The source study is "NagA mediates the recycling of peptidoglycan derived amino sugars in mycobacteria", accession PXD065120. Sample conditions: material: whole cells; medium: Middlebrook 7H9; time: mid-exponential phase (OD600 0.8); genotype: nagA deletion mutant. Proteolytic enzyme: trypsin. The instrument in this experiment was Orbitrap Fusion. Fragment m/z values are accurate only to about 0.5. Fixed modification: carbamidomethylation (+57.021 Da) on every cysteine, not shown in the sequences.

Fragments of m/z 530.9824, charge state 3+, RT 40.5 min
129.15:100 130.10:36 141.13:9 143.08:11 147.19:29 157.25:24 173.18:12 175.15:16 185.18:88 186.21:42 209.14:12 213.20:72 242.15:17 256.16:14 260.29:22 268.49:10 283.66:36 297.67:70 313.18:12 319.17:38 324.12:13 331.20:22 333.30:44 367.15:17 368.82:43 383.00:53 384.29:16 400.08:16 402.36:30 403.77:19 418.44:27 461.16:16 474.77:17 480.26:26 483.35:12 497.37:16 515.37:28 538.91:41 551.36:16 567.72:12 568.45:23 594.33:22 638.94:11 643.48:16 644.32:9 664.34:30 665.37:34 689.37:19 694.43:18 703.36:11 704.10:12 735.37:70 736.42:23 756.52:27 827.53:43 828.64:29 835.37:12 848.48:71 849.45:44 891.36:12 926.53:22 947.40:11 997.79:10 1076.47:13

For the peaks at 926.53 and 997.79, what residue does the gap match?
The gap amounts to 71.26; the matching residue is alanine (A) at residue mass 71.04.

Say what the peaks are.
129.15 -> y1-H2O, 147.19 -> y1, 260.29 -> y2, 297.67 -> b6 2+, 331.20 -> y3, 333.30 -> b7 2+, 383.00 -> b8 2+, 384.29 -> y4-H2O, 402.36 -> y4, 418.44 -> b9 2+, 474.77 -> b10 2+, 497.37 -> y5-H2O, 515.37 -> y5, 538.91 -> b11 2+, 594.33 -> b6, 638.94 -> y13 2+, 643.48 -> y6, 665.37 -> b7, 703.36 -> y14 2+, 756.52 -> y7, 827.53 -> y8, 828.64 -> y8 isotope, 926.53 -> y9, 997.79 -> y10

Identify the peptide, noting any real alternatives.
GKEAAHAVALQIAALK 99%

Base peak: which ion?
The m/z 129.15 peak is y1-H2O, meaning the last residue (K), charge 1+ after loss of water.

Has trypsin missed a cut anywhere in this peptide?
Cleavage did not occur after K2; the total is 1.

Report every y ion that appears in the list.
y1, y2, y3, y4, y5, y6, y7, y8, y9, y10, y13 and y14.

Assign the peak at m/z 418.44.
m/z 418.44, ion b9 2+, the first 9 residues (GKEAAHAVA), charge 2+.